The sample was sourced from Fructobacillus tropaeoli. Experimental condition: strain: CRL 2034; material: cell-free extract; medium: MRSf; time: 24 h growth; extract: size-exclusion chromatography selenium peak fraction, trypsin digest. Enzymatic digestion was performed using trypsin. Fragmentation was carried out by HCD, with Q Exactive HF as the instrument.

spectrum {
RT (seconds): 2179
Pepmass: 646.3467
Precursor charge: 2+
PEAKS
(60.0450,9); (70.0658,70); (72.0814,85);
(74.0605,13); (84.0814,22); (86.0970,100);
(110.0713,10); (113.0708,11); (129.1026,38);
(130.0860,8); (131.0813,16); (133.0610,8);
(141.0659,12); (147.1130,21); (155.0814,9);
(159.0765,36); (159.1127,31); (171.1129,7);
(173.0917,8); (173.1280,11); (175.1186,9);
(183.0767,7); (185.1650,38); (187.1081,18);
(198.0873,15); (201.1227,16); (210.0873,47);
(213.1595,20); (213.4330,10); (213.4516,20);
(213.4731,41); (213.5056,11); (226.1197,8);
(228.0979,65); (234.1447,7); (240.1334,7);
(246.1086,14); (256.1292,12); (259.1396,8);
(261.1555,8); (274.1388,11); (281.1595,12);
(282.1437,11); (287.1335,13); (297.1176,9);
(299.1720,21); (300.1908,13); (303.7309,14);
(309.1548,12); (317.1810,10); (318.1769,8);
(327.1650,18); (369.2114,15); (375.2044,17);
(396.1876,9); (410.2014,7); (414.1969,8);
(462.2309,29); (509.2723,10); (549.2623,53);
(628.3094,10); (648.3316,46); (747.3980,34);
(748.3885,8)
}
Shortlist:
1) GTSVSLVVSSGGNK: 99%
Formula: C53H94N16O21; Intensity explained: 62%
Explained peaks: 60.0450 [imm. S]; 72.0814 [imm. V]; 74.0605 [imm. T]; 84.0814 [imm. K-NH3]; 86.0970 [imm. L/I]; 129.1026 [y1-H2O]; 130.0860 [y1-NH3]; 131.0813 [a2]; 141.0659 [b2-H2O]; 147.1130 [y1]; 159.0765 [b2]; 159.1127 [SV-CO internal]; 173.1280 [SL-CO internal]; 185.1650 [LV-CO internal]; 187.1081 [SV internal]; 201.1227 [SL internal]; 213.1595 [LV internal]; 228.0979 [b3-H2O]; 246.1086 [b3]; 256.1292 [SVS-H2O internal]; 261.1555 [y2]; 274.1388 [SVS internal]; 300.1908 [VSL internal]; 318.1769 [y3]; 327.1650 [b4-H2O]; 414.1969 [b5-H2O]; 462.2309 [y5]; 549.2623 [y6]; 648.3316 [y7]; 747.3980 [y8]